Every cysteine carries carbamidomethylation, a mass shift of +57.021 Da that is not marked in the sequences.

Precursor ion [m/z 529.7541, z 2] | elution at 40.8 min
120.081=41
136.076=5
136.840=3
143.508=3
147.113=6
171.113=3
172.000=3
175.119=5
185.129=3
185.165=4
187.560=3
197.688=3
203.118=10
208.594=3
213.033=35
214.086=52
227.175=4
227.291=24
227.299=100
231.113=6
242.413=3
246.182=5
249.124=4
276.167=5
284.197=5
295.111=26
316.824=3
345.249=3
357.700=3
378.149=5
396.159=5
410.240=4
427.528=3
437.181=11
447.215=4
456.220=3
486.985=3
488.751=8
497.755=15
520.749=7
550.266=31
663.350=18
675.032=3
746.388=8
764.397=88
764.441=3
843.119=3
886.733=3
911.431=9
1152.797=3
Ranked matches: no peptide assigned
Measured neutral mass: 1057.494 Da

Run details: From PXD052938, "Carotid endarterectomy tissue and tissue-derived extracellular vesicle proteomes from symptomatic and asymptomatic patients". Organism of origin: Homo sapiens. Digestion protease: trypsin. Tandem mass spectra were obtained on Orbitrap Exploris 480 by means of HCD fragmentation.